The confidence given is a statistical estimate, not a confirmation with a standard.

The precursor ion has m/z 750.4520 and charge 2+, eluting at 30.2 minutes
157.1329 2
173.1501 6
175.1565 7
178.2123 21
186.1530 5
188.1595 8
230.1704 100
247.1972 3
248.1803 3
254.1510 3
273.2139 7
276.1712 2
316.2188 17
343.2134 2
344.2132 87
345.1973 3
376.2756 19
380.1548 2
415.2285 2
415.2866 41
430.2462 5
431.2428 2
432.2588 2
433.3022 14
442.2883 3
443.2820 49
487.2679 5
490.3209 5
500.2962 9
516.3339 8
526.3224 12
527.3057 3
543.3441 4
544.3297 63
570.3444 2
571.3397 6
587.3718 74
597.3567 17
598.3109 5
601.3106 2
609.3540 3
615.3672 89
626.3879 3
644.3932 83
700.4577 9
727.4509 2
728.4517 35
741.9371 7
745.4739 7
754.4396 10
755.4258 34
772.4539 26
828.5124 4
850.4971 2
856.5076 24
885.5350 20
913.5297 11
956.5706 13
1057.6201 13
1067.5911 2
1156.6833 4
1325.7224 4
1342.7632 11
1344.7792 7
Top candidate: (tmt)-NVTAIQGPGGK(tmt)
Probability correct: 0.99
Share of listed intensity explained: 84%; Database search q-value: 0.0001; Source protein: Isocitrate dehydrogenase [NAD] subunit alpha, mitochondrial (Idh3a, Q9D6R2); Location: 67-77; Organism: Mus musculus; Stretches of unproven order: none
Assigned peaks:
intact tag: 230.17
a1: 316.22
b1: 344.21
y1: 376.28
a2: 415.29
y2: 433.30
b2: 443.28
y3: 490.32
a3: 516.33
b3-H2O: 526.32
b3-NH3: 527.31
b3: 544.33
y4-NH3: 570.34
y4: 587.37
b4-H2O: 597.36
b4: 615.37
y5: 644.39
a5: 700.46
b5: 728.45
p-NH3 2+: 741.94
y6-NH3: 755.43
y6: 772.45
a6: 828.51
b6: 856.51
y7: 885.54
b7: 913.53
y8: 956.57
y9: 1057.62
y10: 1156.68

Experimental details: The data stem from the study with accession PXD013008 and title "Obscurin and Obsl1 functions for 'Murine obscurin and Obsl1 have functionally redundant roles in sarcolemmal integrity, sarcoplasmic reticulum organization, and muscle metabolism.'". Source organism: Mus musculus. Conditions of this sample: run type: fraction series; material: soleus muscle. For digestion, trypsin was used. The peptide ions were fragmented by HCD; the mass spectrometer was LTQ Orbitrap Elite.